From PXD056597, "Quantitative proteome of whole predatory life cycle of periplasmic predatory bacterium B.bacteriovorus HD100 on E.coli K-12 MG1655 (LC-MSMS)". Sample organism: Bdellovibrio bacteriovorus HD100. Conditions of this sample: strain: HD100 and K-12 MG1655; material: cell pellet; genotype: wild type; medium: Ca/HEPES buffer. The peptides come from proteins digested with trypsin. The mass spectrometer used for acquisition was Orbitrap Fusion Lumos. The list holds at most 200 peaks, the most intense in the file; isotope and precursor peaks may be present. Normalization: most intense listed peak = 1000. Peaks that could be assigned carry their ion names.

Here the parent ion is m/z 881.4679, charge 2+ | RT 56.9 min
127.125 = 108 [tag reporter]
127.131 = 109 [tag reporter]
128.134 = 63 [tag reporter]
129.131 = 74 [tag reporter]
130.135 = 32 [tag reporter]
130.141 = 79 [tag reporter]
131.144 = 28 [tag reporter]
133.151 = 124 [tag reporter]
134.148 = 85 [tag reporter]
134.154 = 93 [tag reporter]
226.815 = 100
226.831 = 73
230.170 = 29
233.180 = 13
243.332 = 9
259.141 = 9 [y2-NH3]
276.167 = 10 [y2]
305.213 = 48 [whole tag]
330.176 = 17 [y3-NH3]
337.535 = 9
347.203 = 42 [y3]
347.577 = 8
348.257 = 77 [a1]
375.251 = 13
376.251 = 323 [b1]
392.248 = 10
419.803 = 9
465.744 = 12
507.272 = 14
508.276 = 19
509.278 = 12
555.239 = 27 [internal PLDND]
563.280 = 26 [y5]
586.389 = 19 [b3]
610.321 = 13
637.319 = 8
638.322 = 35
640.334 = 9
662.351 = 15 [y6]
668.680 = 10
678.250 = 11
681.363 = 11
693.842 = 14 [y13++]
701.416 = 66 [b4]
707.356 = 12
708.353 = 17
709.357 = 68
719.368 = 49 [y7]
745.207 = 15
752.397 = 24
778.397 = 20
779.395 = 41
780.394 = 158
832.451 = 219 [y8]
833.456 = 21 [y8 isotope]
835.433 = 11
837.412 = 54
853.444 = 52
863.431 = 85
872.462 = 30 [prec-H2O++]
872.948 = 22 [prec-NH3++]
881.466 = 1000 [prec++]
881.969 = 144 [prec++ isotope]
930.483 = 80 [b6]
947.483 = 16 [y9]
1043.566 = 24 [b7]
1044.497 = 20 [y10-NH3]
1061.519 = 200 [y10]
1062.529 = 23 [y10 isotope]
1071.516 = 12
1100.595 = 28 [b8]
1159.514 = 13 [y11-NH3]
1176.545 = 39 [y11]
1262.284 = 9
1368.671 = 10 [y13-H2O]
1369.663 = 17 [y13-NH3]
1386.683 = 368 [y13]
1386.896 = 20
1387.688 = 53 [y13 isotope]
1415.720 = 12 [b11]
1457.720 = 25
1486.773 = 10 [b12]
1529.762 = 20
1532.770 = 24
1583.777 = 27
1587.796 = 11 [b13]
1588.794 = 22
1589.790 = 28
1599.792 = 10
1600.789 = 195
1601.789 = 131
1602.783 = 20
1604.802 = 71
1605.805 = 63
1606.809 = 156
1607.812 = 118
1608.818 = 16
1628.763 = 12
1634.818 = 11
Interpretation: (+304.21)-APLDNDIGVSEATR (secure)
Modified residues: a TMTpro tag on the N-terminus | Formula: C68[13C]7H125N19[15N]2O27 | Monoisotopic mass: 1760.9229 Da | Mass error: -1.0 ppm | Matched intensity: 66% | Source protein: Beta-galactosidase (lacZ, P00722) | Residues: 788-801 | Protein's organism: Escherichia coli | Order not fixed by the main ion series: P2-L3, S10-E11